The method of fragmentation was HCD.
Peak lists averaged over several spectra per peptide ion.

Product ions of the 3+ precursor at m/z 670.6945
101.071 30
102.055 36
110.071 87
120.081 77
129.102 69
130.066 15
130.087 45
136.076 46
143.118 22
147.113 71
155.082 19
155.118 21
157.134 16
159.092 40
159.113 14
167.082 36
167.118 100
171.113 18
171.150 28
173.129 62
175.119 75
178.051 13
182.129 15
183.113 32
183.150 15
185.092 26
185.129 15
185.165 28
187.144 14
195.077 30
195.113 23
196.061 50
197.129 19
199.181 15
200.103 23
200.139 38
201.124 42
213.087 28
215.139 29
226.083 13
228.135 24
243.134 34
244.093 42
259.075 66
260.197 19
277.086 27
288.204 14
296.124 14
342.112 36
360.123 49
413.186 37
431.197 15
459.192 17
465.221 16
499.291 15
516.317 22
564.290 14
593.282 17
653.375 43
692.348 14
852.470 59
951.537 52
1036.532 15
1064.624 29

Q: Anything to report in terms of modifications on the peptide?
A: Yep: oxidation on M2.

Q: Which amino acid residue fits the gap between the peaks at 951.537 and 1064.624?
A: Gap: 113.087 | Match: leucine or isoleucine (L/I) | Residue mass: 113.084

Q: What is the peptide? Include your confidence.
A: EM(ox)TVIENLLVAQHQQLK
Conf.: very strong

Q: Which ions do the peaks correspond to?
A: 147.113 y1; 260.197 y2; 516.317 y4; 653.375 y5; 852.470 y7; 951.537 y8; 1064.624 y9; 277.086 b2; 129.102 y1-H2O; 130.087 y1-NH3; 499.291 y4-NH3; 213.087 b2-CH4SO; 259.075 b2-H2O; 360.123 b3-H2O; 459.192 b4-H2O; 102.055 a1; 465.221 internal-AQHQ; 101.071 Q immonium; 110.071 H immonium

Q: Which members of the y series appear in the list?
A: y1, y2, y4, y5, y7, y8 and y9.

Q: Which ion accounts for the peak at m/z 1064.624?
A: Ion y9 is the peak at m/z 1064.624: the last 9 residues (LVAQHQQLK), charge 1+.